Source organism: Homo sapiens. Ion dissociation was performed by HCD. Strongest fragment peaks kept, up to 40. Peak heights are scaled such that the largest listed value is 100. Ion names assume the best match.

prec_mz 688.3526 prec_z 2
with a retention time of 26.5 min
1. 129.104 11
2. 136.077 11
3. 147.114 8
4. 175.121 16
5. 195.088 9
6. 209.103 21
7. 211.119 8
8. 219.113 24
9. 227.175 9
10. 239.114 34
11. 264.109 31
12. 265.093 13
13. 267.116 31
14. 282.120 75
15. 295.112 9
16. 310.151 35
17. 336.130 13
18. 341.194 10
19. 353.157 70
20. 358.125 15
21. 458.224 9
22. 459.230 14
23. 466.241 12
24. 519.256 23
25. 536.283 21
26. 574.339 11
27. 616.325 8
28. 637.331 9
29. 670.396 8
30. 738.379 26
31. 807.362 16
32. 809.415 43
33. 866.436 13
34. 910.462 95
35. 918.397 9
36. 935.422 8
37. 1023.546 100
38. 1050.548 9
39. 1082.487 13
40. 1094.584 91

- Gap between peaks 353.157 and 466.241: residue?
  The distance between the peaks is 113.084, which fits the residue mass of leucine or isoleucine (L/I), 113.084.

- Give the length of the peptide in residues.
  The peptide is 12 residues long.

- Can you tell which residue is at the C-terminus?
  Arginine (R)

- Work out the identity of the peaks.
    175.12 y1 +R
  536.28 y4 +PYT
  637.33 y5 +T
  738.38 y6 +T
  809.42 y7 +A
  910.46 y8 +T
  1023.55 y9 +L
  1094.58 y10 +A
  616.33 y11^2 +H
  282.12 b2 +(+43.01)-TH
  353.16 b3 +A
  466.24 b4 +L
  519.26 y4-17
  264.11 b2-18
  209.10 internal-HA
  136.08 imm Y

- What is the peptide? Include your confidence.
  (+43.01)-THALTATTPYTR
Estimated confidence: 0.99

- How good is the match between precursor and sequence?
  Error in ppm: +1.1 (calculated m/z 688.3519).

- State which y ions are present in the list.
  y1, y4, y5, y6, y7, y8, y9, y10 and y11.